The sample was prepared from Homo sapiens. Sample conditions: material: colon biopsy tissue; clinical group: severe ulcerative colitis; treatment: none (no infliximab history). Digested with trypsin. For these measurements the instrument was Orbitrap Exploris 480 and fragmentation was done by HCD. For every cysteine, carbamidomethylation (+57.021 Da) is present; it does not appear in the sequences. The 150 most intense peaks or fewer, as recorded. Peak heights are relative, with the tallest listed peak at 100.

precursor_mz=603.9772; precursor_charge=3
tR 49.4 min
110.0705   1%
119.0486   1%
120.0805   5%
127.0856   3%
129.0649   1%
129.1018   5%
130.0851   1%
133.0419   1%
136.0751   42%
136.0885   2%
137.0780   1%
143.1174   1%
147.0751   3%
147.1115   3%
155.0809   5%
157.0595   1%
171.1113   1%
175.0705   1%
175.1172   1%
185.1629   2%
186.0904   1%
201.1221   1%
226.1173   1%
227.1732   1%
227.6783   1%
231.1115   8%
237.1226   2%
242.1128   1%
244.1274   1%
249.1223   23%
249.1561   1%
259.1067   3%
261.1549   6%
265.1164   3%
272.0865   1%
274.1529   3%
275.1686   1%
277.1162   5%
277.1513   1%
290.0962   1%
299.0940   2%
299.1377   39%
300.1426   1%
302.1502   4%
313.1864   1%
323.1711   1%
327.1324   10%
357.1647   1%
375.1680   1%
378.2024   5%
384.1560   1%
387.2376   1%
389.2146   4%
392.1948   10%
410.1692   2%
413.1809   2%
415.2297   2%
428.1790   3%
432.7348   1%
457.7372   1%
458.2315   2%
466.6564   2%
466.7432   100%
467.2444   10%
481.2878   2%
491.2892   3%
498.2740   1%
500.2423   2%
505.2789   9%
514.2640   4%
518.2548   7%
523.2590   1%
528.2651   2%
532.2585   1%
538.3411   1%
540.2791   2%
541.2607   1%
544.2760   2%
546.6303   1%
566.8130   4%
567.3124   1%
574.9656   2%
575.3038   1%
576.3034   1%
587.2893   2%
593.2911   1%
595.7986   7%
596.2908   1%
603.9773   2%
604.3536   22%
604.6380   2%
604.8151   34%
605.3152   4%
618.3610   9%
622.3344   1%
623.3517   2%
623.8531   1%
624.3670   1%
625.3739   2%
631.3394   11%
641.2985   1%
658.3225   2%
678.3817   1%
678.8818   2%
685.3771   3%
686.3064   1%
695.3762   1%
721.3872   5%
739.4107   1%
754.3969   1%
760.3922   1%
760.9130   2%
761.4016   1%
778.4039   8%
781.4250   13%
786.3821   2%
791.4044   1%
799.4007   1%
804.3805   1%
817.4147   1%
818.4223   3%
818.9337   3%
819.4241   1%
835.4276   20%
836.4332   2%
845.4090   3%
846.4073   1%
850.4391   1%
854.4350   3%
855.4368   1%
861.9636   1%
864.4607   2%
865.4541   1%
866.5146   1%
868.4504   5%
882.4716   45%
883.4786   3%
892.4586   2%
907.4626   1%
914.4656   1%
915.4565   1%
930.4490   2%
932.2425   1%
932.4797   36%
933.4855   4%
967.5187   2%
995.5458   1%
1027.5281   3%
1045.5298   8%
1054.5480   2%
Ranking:
1) VLMEKEFPGFLENQK selected as M+1, 0.90
Chemical formula: C83H129N19O24S
Neutral mass: 1808.910 Da (M+1 peak)
Assigned peaks:
  466.74 y8 2+
  932.48 y8
  835.43 y7
  631.34 y5
  467.24 y8 2+ isotope
  778.40 y6
  595.80 y10-H2O 2+
  518.25 y4
  120.08 imm F
  129.10 y1-H2O
  302.15 int. FPG
  389.21 y3
  933.49 y8 isotope
  147.11 y1
  818.42 y7-H2O isotope
  836.43 y7 isotope
  458.23 y8-NH3 2+
  540.28 y9 2+
  415.23 int. PGFL
  544.28 int. PGFLE
  185.16 a2
  500.24 y4-H2O
  761.40 y6-H2O isotope
  130.09 y1-NH3
  819.42 y7-H2O 2nd isotope
  760.39 y6-H2O
  915.46 y8-NH3
  457.74 y8-H2O 2+
  914.47 y8-H2O
  275.17 y2
  596.29 y10-NH3 2+
  817.41 y7-H2O